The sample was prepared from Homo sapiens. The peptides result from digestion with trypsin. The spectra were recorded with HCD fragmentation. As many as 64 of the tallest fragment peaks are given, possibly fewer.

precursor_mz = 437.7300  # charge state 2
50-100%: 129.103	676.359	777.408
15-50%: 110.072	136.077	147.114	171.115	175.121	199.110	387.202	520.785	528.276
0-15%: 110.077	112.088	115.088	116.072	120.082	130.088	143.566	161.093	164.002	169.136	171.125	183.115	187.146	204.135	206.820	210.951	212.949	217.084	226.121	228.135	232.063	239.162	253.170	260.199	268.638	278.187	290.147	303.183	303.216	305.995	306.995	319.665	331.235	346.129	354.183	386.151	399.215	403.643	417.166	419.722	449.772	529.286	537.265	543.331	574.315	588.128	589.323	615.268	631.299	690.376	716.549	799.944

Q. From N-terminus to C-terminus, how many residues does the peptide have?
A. The peptide has 8 residues.

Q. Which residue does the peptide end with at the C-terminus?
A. Lysine (K)

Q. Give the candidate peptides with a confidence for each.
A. PTSEEALK (90%)

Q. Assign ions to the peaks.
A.
mz,ion
147.114,y1 +K
260.199,y2 +L
331.235,y3 +A
589.323,y5 +EE
676.359,y6 +S
777.408,y7 +T
199.110,b2 +PT
615.268,b6
129.103,y1-H2O
130.088,y1-NH3
171.115,a2
346.129,int. SEE
417.166,int. SEEA

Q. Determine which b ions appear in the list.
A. b2 and b6.

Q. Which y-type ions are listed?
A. y1, y2, y3, y5, y6 and y7.